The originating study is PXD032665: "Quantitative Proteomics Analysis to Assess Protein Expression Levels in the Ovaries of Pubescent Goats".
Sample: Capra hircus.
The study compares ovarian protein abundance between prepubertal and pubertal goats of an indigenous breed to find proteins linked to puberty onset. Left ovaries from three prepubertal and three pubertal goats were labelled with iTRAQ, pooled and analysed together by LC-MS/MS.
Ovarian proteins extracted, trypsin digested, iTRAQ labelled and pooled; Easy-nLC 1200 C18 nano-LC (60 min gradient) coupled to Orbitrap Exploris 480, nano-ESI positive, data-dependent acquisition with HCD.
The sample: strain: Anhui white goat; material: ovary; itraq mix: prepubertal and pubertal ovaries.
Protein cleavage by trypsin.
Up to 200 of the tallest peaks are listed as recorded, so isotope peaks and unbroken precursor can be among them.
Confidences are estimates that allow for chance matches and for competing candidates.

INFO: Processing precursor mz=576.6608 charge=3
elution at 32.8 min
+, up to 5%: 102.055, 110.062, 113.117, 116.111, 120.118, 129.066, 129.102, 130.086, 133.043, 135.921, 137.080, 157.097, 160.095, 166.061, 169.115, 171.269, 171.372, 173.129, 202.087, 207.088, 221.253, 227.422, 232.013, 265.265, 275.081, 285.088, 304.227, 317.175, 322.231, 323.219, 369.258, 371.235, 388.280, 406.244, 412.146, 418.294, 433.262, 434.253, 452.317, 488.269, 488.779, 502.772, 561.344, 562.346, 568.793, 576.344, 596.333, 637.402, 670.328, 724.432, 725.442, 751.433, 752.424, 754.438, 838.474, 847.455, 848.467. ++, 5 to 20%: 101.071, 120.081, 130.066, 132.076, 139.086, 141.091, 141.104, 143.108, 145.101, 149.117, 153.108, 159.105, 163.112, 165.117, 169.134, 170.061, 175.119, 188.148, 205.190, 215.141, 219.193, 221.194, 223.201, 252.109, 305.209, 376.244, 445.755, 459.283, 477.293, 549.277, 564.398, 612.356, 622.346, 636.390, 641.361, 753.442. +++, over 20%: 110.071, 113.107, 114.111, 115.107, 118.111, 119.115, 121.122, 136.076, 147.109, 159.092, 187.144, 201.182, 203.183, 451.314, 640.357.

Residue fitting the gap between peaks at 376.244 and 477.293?
The peaks are 101.049 apart, matching threonine (T) with residue mass 101.048.

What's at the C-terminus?
K, that is, lysine.

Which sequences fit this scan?
[+304.2054]-ATYIHNC[+57.0215]LK[+304.2054] (near certain, 99%)

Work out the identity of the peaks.
451.31,y1
564.40,y2
724.43,y3
838.47,y4
488.27,y5(2+)
376.24,b1
477.29,b2
640.36,b3
753.44,b4
445.76,b5(2+)
502.77,b6(2+)
459.28,b2-H2O
622.35,b3-H2O
612.36,a3
725.44,a4
110.07,H immonium
133.04,C(cam) immonium
136.08,Y immonium
305.21,cleaved tag
113.11,reporter ion
113.12,reporter ion
114.11,reporter ion
115.11,reporter ion
116.11,reporter ion
118.11,reporter ion
119.12,reporter ion
120.12,reporter ion
121.12,reporter ion
137.08,Y immonium 13C
452.32,y1 13C
641.36,b3 13C
754.44,b4 13C

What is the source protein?
Vacuolar protein sorting-associated protein VTA1 homolog (VTA1, A0A452FL63), residues 149 to 157 (shared; other genes: 1).

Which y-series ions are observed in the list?
y1, y2, y3, y4 and y5.

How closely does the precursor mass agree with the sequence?
The calculated m/z comes out at 576.6623, for an error of -2.6 ppm.

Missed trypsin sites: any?
There are none.